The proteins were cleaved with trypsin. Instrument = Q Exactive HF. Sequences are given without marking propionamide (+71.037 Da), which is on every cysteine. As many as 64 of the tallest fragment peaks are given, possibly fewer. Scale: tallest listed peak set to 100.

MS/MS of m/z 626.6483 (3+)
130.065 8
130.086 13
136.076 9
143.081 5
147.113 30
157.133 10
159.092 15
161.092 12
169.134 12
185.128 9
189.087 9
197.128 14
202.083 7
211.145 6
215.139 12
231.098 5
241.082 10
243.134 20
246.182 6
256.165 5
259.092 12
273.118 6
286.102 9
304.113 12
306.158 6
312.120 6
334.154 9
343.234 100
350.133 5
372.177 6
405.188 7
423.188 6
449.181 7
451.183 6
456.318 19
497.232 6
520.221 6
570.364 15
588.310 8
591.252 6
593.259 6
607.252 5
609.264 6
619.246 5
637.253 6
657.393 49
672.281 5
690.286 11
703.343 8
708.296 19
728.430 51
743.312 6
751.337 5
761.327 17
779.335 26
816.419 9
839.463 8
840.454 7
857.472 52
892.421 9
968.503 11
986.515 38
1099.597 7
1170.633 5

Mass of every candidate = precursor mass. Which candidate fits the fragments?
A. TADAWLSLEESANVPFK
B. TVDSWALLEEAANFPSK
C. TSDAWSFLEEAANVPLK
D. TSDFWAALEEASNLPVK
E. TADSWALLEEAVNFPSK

D
Tally of matched b and y ions: 1 for A, 1 for B, 5 for C, 17 for D and 1 for E.

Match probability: 99%
Fragment ions: 343.234 -> y3, 857.472 -> y8, 728.430 -> y7, 657.393 -> y6, 986.515 -> y9, 147.113 -> y1, 779.335 -> b7, 243.134 -> int LE, 456.318 -> y4, 708.296 -> b6, 761.327 -> b7-H2O, 159.092 -> imm. W, 570.364 -> y5, 197.128 -> int PV, 130.086 -> y1-NH3, 161.092 -> a2, 169.134 -> int PV-CO, 304.113 -> b3, 215.139 -> int LE-CO, 259.092 -> int EE, 690.286 -> b6-H2O, 968.503 -> y9-H2O, 241.082 -> int EE-H2O, 157.133 -> int AL-CO, 189.087 -> b2, 286.102 -> b3-H2O, 185.128 -> int AL, 334.154 -> int FW, 892.421 -> b8, 839.463 -> y8-H2O, 1099.597 -> y10, 449.181 -> int DFW, 202.083 -> int SN, 246.182 -> y2, 520.221 -> int DFWA, 423.188 -> a4, 211.145 -> int LP, 451.183 -> b4, 306.158 -> int FW-CO, 372.177 -> int LEE, 273.118 -> int ASN, 751.337 -> a7, 143.081 -> int AA, 231.098 -> int EE-CO, 619.246 -> b5-H2O, 1170.633 -> y11, 256.165 -> int AAL, 350.133 -> int SDF